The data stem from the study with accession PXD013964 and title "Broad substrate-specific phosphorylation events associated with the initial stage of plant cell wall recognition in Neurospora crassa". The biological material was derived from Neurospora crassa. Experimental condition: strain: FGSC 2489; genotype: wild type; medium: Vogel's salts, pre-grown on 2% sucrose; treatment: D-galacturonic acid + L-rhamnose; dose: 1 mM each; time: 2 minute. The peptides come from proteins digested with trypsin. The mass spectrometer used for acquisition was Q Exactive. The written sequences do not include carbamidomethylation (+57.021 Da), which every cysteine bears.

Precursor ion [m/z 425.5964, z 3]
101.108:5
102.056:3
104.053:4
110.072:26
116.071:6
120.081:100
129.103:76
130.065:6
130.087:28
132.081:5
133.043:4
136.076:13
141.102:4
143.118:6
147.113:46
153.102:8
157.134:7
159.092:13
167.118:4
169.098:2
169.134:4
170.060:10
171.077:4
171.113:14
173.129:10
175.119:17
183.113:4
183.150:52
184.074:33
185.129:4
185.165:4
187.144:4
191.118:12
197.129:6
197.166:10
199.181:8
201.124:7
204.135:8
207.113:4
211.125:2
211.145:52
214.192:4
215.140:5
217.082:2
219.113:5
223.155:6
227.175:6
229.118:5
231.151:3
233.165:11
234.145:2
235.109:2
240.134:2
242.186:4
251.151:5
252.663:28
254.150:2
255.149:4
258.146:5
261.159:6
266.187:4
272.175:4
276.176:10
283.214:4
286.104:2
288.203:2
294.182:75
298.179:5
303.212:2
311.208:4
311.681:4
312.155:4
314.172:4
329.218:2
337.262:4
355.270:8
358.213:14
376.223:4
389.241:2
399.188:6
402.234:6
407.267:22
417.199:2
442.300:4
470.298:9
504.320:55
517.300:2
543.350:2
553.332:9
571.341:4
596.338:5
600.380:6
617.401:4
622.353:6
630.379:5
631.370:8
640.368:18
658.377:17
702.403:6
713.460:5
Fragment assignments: [(147.11, "y1"), (294.18, "y2"), (407.27, "y3"), (204.14, "y3++"), (504.32, "y4"), (252.66, "y4++"), (617.40, "y5"), (517.30, "y9++"), (242.19, "b2"), (355.27, "b3"), (470.30, "b4"), (571.34, "b5"), (658.38, "b6"), (129.10, "y1-H2O"), (130.09, "y1-NH3"), (600.38, "y5-NH3"), (337.26, "b3-H2O"), (169.13, "b3-H2O++"), (553.33, "b5-H2O"), (640.37, "b6-H2O"), (101.11, "a1"), (214.19, "a2"), (442.30, "a4"), (543.35, "a5"), (630.38, "a6"), (173.13, "internal SL-CO"), (183.11, "internal SL-H2O"), (183.15, "internal LP-CO"), (199.18, "internal LL-CO"), (201.12, "internal SL"), (211.15, "internal LP"), (217.08, "internal DT"), (227.18, "internal LL"), (229.12, "internal LD"), (233.17, "internal LF-CO"), (261.16, "internal LF"), (358.21, "internal PLF"), (417.20, "internal LDTS"), (120.08, "Imm-F")]
Match: KLLDTSLPLFK
Assignment confidence: 0.99
Modifications: none
Elemental formula: C61H103N13O16
Precursor error: +2.2 ppm
Share of listed intensity explained: 66%
Backbone bonds with an ion: 9 of 10
Protein: Deoxyhypusine hydroxylase (lia1, Q7S891)
Protein positions: 179-189
Measured neutral mass: 1273.767 Da